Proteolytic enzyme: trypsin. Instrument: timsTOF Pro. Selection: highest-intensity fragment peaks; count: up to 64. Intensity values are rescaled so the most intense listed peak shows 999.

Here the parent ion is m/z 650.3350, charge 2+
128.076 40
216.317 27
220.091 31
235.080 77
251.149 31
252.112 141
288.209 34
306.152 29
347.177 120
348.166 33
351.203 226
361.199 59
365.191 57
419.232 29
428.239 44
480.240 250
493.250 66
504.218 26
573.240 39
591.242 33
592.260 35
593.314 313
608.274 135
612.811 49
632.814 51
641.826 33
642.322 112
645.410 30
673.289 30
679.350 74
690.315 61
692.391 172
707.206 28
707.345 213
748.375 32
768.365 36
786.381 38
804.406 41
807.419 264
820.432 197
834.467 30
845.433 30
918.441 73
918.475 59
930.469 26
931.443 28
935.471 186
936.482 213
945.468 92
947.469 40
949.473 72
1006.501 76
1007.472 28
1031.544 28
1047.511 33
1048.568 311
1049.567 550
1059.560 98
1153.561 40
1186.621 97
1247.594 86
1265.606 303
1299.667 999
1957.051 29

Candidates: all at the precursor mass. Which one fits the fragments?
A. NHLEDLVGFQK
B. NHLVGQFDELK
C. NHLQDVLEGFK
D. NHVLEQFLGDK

C = NHLQDVLEGFK. The b and y ion matches total 6 for A, 6 for B, 16 for C and 4 for D.

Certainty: 0.99
Peak assignments: {"y3": 351.20, "y4": 480.24, "y6": 692.39, "y7": 807.42, "y8": 935.47, "y9": 1048.57, "y10^2+": 593.31, "b2": 252.11, "b3": 365.19, "b4": 493.25, "b5": 608.27, "b6": 707.35, "b7": 820.43, "b8": 949.47, "b9": 1006.50, "b10": 1153.56, "y8-17": 918.44, "y9-17": 1031.54, "b2-17": 235.08, "b3-18": 347.18, "b3-17": 348.17, "b5-17": 591.24, "b6-17": 690.32, "a6": 679.35, "precursor-17^2+": 641.83, "precursor": 1299.67, "internal-HL": 251.15, "y8 M+1": 936.48}